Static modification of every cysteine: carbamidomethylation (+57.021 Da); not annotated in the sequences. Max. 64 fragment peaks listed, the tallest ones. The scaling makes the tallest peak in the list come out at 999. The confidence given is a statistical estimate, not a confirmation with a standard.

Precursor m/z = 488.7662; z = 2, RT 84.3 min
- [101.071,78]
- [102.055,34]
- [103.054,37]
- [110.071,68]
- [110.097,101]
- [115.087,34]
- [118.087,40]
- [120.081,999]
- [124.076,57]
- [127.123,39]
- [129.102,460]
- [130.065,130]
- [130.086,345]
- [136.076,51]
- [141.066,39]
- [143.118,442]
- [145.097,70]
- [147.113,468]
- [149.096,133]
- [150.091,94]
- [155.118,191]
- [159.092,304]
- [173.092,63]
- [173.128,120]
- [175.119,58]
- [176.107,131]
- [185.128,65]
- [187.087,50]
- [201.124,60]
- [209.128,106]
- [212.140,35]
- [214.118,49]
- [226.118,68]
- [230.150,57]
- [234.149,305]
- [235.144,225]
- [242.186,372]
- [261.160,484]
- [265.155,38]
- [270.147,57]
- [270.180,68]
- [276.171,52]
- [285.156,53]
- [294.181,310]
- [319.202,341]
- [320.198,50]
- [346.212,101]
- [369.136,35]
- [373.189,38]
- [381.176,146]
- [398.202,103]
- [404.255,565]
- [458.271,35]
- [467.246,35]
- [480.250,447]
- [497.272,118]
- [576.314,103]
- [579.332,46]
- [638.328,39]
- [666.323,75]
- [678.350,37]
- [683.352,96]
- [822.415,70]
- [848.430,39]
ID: [Delta:H(2)C(2)]-KGADVWFK
Estimated confidence: 0.90
PTMs: an acetaldehyde adduct on the N-terminus
Calculated mass: 975.5178 Da
Mass error: +0.0 ppm
Matched intensity: 45%
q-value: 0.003
Observed mass: 975.518 Da
Order not fixed by the main ion series: A3-D4
Fragment assignments: 120.081 (imm(F)), 127.123 (a1+), 129.102 (y1-H2O+), 130.086 (y1-NH3+), 147.113 (y1+), 155.118 (b1+), 159.092 (imm(W)), 212.140 (b2+), 276.171 (y2-H2O+), 294.181 (y2+), 381.176 (b4-NH3+), 398.202 (b4+), 480.250 (precursor-NH3++), 497.272 (b5+), 579.332 (y4+), 666.323 (b6-NH3+), 683.352 (b6+), 822.415 (y7+)

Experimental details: Taxon: Homo sapiens. Conditions of this sample: material: skin stratum corneum (tape strip); clinical group: actinic keratosis lesion. The protein sample was treated with trypsin for digestion. Instrument: Q Exactive; fragmentation: HCD.